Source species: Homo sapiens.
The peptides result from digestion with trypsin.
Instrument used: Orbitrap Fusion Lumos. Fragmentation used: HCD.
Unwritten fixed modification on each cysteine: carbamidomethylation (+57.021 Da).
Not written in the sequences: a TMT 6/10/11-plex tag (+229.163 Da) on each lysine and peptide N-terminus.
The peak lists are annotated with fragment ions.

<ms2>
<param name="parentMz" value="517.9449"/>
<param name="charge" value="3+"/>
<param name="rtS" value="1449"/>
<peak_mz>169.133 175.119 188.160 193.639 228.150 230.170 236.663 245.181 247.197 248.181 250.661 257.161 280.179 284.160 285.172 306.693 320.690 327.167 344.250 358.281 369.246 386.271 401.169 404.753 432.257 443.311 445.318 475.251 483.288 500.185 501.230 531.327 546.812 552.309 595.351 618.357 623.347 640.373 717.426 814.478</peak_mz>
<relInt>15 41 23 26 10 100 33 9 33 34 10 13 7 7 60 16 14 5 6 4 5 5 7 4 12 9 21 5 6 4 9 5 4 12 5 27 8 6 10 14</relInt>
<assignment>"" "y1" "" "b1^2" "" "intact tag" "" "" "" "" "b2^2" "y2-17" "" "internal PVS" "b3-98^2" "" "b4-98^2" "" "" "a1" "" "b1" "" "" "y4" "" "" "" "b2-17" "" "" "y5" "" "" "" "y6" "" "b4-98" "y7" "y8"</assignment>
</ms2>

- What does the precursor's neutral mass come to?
  M = (m/z − 1.00728) × 3 = 1550.813 Da.

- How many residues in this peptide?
  12 residues long.

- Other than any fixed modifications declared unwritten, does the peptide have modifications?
  Yes; phosphorylation on S3.

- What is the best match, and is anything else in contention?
    RNS(ph)APVSVSAVR 0.99

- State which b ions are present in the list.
  b1 and b2.